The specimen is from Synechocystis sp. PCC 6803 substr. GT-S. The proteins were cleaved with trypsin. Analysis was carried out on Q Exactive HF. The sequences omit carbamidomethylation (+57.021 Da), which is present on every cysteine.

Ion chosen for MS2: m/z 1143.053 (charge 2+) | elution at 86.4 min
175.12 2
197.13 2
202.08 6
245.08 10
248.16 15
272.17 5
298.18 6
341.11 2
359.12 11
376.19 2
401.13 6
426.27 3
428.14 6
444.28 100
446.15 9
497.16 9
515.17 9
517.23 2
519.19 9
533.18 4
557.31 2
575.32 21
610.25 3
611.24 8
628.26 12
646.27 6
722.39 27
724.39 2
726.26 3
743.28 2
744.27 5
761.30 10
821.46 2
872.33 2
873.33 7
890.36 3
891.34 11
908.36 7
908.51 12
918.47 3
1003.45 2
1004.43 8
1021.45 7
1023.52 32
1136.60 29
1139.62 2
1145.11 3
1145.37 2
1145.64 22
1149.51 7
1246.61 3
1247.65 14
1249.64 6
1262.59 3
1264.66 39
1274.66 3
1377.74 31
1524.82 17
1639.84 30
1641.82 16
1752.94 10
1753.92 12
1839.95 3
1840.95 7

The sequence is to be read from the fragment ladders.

With m/z 1143.053 and charge 2+, the precursor has a neutral mass of 2284.091 Da.

Starting from water plus a proton (19.018), the y series reads from the C-terminus:
y2 248.16: +229.14 = a gap that may be K + T (this step gives no order)
y4 444.28: +196.12 = a gap that may be P + V (this step gives no order)
y5 575.32: +131.04 = M
y6 722.39: +147.07 = F
y7 821.46: +99.07 = V
y9 1023.52: +202.06 = a gap that may be A + M, or D + S (this step gives no order)
y10 1136.60: +113.08 = L/I
y11 1264.66: +128.06 = Q
y12 1377.74: +113.08 = L/I
y13 1524.82: +147.08 = F
y14 1639.84: +115.02 = D
y15 1752.94: +113.10 = L/I
y16 1839.95: +87.01 = S
From the end of the y ladder to the whole peptide (MH+): 445.15 = an open gap

From a start of one proton (1.007), the b ions read from the N-terminal end:
b2 245.08: +244.07 = a gap that may be D + E, or M(+15.99) + P (this step gives no order)
b3 359.12: +114.04 = N
b4 446.15: +87.03 = S
b5 533.18: +87.03 = S
b6 646.27: +113.09 = L/I
b7 761.30: +115.03 = D
b8 908.36: +147.06 = F
b9 1021.45: +113.09 = L/I
b10 1149.51: +128.06 = Q
b11 1262.59: +113.08 = L/I

From these steps alone: (244.07 Da)NSSLDFLQL(202.06 Da)VFM(196.12 Da)(229.14 Da). L = Leu or Ile.

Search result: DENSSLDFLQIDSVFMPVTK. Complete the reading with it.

244.07: DE, 244.070 by calculation
202.06: DS, 202.059 by calculation
196.12: PV, 196.121 by calculation
229.14: TK, 229.143 by calculation
Its calculated mass is 2284.093 Da, and the precursor gives 2284.091.

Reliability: near certain
Assigned peaks: 197.13 [int. PV], 202.08 [int. NS], 245.08 [b2], 248.16 [y2], 298.18 [int. PVT], 341.11 [b3-H2O], 359.12 [b3], 376.19 [int. LDF], 426.27 [y4-H2O], 428.14 [b4-H2O], 444.28 [y4], 446.15 [b4], 515.17 [b5-H2O], 533.18 [b5], 557.31 [y5-H2O], 575.32 [y5], 628.26 [b6-H2O], 646.27 [b6], 722.39 [y6], 743.28 [b7-H2O], 744.27 [b7-NH3], 761.30 [b7], 821.46 [y7], 890.36 [b8-H2O], 891.34 [b8-NH3], 908.36 [b8], 1003.45 [b9-H2O], 1004.43 [b9-NH3], 1021.45 [b9], 1023.52 [y9], 1136.60 [y10], 1149.51 [b10], 1247.65 [y11-NH3], 1262.59 [b11], 1264.66 [y11], 1377.74 [y12], 1524.82 [y13], 1639.84 [y14], 1752.94 [y15], 1839.95 [y16]